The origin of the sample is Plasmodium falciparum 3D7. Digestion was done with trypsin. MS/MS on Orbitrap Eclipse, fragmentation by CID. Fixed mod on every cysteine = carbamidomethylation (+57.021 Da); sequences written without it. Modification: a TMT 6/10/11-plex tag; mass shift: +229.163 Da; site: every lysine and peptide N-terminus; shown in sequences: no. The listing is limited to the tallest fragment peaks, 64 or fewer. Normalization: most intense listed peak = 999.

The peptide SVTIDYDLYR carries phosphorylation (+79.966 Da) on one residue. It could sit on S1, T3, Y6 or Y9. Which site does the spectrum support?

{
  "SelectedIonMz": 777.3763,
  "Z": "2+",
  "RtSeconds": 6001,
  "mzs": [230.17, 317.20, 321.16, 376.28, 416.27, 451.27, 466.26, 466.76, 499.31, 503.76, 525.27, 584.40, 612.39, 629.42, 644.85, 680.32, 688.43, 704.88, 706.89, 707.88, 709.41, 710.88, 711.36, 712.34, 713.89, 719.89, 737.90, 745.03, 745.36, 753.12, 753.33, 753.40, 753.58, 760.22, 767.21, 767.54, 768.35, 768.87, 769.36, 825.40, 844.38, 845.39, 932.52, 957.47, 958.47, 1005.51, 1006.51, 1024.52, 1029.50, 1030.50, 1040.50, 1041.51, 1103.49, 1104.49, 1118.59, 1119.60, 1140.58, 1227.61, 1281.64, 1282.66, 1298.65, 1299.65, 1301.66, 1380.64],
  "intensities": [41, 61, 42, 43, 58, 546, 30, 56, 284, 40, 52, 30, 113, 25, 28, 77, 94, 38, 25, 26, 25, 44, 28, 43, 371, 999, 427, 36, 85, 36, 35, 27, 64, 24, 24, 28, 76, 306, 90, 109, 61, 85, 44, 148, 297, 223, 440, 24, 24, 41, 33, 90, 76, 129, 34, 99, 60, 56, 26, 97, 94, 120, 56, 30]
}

Site: T3. Peptide: SVT(ph)IDYDLYR. The modification must be on T3, not on S1, to fit b1 at 317.20 and b2 at 416.27. The signal assigned to b5 at 825.40, y6 at 844.38 and y7 at 957.47 is compatible with T3 and not with Y6. Ion evidence (y3 at 451.27, b5 at 825.40 and y7 at 957.47) fits T3, not Y9.

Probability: 0.99
Peaks accounted for: 230.17 (tag ion), 317.20 (b1), 321.16 (y2-NH3), 416.27 (b2), 451.27 (y3), 499.31 (b3-H3PO4), 612.39 (b4-H3PO4), 825.40 (b5), 844.38 (y6), 957.47 (y7), 1005.51 (b7-H3PO4), 1040.50 (y8-H3PO4), 1103.49 (b7), 1118.59 (b8-H3PO4)